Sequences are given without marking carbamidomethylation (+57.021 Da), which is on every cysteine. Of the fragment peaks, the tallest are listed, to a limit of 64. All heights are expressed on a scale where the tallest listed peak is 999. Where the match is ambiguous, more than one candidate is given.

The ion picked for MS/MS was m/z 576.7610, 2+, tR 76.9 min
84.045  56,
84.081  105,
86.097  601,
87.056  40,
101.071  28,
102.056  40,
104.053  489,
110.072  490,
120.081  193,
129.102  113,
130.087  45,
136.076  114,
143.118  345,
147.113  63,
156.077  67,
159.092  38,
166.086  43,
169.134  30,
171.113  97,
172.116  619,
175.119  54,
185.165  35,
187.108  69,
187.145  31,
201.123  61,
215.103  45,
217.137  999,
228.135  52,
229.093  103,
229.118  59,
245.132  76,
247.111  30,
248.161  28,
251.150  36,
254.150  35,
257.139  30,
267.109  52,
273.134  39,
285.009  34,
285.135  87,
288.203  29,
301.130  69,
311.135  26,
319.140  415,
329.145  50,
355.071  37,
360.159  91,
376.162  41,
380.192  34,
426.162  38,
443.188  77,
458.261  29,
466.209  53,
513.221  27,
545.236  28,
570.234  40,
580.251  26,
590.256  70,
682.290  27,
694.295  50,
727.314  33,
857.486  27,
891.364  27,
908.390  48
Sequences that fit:
#1 MIDVNNFHY (probable)
Mods: none; Molecular formula: C52H73N13O15S; Error: +0.4 ppm; Matched intensity: 64%; Bond coverage: 6 of 8; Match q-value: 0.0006; Neutral mass: 1151.507 Da; Residues the ladder does not order: M1-I2, H8-Y9
Peaks accounted for: 319.140 is y2, 466.209 is y3, 580.251 is y4, 694.295 is y5, 908.390 is y7, 245.132 is b2, 360.159 is b3, 301.130 is y2-H2O, 891.364 is y7-NH3, 217.137 is a2, 187.108 is internal DV-CO, 201.123 is internal ID-CO, 215.103 is internal DV, 229.093 is internal NN, 229.118 is internal ID, 257.139 is internal FH-CO, 285.135 is internal FH, 329.145 is internal DVN, 376.162 is internal NNF, 443.188 is internal DVNN, 513.221 is internal NNFH, 86.097 is imm(L/I), 87.056 is imm(N), 104.053 is imm(M), 110.072 is imm(H), 120.081 is imm(F), 136.076 is imm(Y)

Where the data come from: Organism: Staphylococcus aureus. Enzymatic digestion was performed using trypsin. Instrument used: Q Exactive HF.